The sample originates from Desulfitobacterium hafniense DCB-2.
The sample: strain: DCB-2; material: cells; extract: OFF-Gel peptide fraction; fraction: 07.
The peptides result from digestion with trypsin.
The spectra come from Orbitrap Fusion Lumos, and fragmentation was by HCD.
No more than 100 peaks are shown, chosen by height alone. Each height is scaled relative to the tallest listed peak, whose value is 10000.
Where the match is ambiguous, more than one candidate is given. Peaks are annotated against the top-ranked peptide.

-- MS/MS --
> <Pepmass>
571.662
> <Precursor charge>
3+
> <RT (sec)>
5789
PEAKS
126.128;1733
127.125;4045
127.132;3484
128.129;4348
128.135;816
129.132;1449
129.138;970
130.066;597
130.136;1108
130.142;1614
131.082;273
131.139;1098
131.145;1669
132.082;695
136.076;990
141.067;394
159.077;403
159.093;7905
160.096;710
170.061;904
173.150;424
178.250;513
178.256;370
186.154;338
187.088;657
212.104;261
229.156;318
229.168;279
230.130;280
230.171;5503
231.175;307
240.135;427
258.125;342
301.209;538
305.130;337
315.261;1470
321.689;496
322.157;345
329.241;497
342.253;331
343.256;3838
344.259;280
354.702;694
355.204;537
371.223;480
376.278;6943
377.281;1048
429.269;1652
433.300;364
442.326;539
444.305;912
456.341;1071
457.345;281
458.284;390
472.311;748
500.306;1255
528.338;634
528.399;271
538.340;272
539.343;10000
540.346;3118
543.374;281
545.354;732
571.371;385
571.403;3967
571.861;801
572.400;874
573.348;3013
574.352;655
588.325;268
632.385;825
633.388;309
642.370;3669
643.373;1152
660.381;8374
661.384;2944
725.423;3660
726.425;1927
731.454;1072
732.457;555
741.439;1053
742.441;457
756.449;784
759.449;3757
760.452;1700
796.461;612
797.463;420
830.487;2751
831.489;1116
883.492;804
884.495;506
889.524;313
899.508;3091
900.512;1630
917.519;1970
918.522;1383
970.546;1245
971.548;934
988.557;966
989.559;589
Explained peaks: 376.278 (y1 +K[TMT6plex]), 539.343 (y2 +Y), 725.423 (y3 +W), 796.461 (y4 +A), 883.492 (y5 +S), 343.256 (b1 +[TMT6plex]-I), 444.305 (b2 +T), 573.348 (b3 +E), 660.381 (b4 +S), 759.449 (b5 +V), 830.487 (b6 +A), 917.519 (b7 +S), 988.557 (b8 +A), 354.702 (y3-NH3++), 642.370 (b4-H2O), 741.439 (b5-H2O), 899.508 (b7-H2O), 970.546 (b8-H2O), 315.261 (a1), 545.354 (a3), 632.385 (a4), 731.454 (a5), 889.524 (a7), 131.082 (int AS-CO), 141.067 (int AS-H2O), 159.077 (int AS), 230.130 (int AW-CO), 258.125 (int AW), 136.076 (immonium Y), 159.093 (immonium W), 230.171 (intact tag), 126.128 (reporter ion), 127.125 (reporter ion), 127.132 (reporter ion), 128.129 (reporter ion), 128.135 (reporter ion), 129.132 (reporter ion), 129.138 (reporter ion), 130.136 (reporter ion), 130.142 (reporter ion), 131.139 (reporter ion), 131.145 (reporter ion), 160.096 (immonium W isotope), 231.175 (intact tag isotope), 344.259 (b1 isotope), 355.204 (y3-NH3++ isotope), 377.281 (y1 isotope), 540.346 (y2 isotope), 574.352 (b3 isotope), 633.388 (a4 isotope), 643.373 (b4-H2O isotope), 661.384 (b4 isotope), 726.425 (y3 isotope), 732.457 (a5 isotope), 742.441 (b5-H2O isotope), 760.452 (b5 isotope), 797.463 (y4 isotope), 831.489 (b6 isotope), 884.495 (y5 isotope), 900.512 (b7-H2O isotope), 918.522 (b7 isotope), 971.548 (b8-H2O isotope), 989.559 (b8 isotope)
Assignment: [TMT6plex]-ITESVASAWYK[TMT6plex]
Chance of being right: 0.99
Molecular formula: C74[13C]8H127N15[15N]2O22 | Backbone bonds with an ion: 10 of 10 | Species: Desulfitobacterium hafniense | Precursor neutral mass: 1711.964 Da